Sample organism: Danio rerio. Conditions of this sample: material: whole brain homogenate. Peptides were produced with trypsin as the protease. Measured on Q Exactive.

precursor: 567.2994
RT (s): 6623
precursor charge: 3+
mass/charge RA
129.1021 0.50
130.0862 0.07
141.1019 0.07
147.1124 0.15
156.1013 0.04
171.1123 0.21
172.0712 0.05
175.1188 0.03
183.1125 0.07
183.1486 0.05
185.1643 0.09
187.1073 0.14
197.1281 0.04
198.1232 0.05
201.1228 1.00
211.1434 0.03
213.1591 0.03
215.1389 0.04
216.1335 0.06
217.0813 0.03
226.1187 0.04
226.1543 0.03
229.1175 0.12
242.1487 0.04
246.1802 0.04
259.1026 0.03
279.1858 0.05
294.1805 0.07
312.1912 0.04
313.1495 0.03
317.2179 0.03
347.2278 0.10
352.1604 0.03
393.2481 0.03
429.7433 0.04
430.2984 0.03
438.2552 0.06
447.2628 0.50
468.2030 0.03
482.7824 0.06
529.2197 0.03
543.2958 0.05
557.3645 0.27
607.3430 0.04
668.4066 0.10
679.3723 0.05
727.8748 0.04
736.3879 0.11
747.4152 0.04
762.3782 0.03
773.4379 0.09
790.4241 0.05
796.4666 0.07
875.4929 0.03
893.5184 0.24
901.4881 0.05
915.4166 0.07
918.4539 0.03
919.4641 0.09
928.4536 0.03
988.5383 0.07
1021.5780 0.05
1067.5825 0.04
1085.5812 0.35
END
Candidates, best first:
1. DLNGSKPSGASEPITVK (high)
Elemental formula: C72H122N20O27 | Monoisotopic mass: 1698.8788 Da | Share of listed intensity explained: 59% | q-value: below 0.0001 | Organism: Danio rerio | Neutral mass: 1698.876 Da
Interpreted peaks: y1 147.11, y2 246.18, y3 347.23, y5 557.36, y5²⁺ 279.19, y7 773.44, y9 901.49, y11 1085.58, y11²⁺ 543.30, y12²⁺ 607.34, y14²⁺ 679.37, y15²⁺ 736.39, b2 229.12, y1-H2O 129.10, y1-NH3 130.09, y15-NH3²⁺ 727.87, a2 201.12, int NG 172.07, int PI-CO 183.15, int IT-H2O 197.13, int SK-H2O 198.12, int PI 211.14, int IT 215.14, int SK 216.13, int SE 217.08, int KP 226.15, int NGS 259.10, int PIT-H2O 294.18, int PIT 312.19, int PSGA 313.15, int PSGASE 529.22
Likely co-fragmented peptide: LGAPQTHLGLK, 2+, precursor 567.83. Ions: b2 171.11, b3 242.15, y3 317.22, y4 430.30, y6 668.41, y7 796.47, y8 893.52, y10 1021.58